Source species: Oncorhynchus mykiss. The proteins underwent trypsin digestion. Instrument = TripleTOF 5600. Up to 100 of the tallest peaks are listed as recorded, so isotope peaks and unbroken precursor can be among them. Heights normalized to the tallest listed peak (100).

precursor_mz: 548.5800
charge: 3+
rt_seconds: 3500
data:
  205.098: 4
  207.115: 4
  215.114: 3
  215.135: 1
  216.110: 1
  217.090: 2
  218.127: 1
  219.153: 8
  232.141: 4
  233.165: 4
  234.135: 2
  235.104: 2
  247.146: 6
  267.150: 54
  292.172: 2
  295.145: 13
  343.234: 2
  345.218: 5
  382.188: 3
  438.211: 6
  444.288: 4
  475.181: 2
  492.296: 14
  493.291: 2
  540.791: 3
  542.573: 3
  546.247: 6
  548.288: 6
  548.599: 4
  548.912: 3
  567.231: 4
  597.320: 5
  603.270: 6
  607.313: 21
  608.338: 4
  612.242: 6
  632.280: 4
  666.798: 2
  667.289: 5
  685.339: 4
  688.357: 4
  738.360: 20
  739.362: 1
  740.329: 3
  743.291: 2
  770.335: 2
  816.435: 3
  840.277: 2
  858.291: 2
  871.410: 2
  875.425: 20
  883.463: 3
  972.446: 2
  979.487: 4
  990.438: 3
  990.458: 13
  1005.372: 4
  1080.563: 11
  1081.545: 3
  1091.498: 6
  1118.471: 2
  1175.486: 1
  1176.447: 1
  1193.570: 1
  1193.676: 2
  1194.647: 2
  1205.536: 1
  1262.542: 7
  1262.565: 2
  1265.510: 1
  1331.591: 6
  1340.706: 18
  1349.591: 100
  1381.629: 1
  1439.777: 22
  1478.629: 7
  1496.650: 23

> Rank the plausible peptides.
FFSGNTDHMDFLGR
Match probability: 99%
Alternative assignments: -

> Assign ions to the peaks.
* 232.141 = y2
* 345.218 = y3
* 492.296 = y4
* 607.313 = y5
* 738.360 = y6
* 875.425 = y7
* 438.211 = y7 2+
* 990.438 = y8
* 1091.498 = y9
* 546.247 = y9 2+
* 1205.536 = y10
* 603.270 = y10 2+
* 1262.565 = y11
* 1349.591 = y12
* 1496.650 = y13
* 295.145 = b2
* 215.114 = y2-NH3
* 972.446 = y8-H2O
* 1331.591 = y12-H2O
* 666.798 = y12-NH3 2+
* 1478.629 = y13-H2O
* 740.329 = y13-NH3 2+
* 267.150 = a2
* 542.573 = prec-H2O 3+
* 739.362 = y6 13C

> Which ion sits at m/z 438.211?
The identity of the m/z 438.211 peak is y7 2+: the last 7 residues (HMDFLGR), charge 2+.